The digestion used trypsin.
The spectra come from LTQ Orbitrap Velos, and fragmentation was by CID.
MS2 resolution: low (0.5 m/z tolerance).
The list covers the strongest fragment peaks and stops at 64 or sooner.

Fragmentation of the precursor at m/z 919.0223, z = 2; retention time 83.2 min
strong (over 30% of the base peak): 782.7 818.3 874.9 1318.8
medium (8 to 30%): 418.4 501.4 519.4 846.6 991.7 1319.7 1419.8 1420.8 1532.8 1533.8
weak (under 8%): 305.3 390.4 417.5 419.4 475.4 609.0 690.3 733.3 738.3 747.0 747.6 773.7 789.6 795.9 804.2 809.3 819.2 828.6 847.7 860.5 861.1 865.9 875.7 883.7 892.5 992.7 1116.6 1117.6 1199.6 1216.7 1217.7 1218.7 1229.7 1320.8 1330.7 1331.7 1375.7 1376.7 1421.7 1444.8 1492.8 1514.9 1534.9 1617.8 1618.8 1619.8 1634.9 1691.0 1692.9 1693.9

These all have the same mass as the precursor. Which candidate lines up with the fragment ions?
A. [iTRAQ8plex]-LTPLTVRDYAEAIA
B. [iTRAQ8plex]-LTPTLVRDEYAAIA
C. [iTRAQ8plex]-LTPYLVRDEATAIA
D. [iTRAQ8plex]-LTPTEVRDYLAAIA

Candidate D, [iTRAQ8plex]-LTPTEVRDYLAAIA.

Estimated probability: 99%
Ions assigned:
390.4,a1
418.4,b1
419.4,b1 isotope
501.4,b2-H2O
519.4,b2
782.7,b11 2+
818.3,b12 2+
828.6,b5-H2O
846.6,b5
847.7,b5 isotope
874.9,b13 2+
892.5,y8
991.7,y9
992.7,y9 isotope
1199.6,b8-NH3
1216.7,b8
1318.8,y12
1319.7,y12 isotope
1419.8,y13
1420.8,y13 isotope
1492.8,b10
1634.9,b12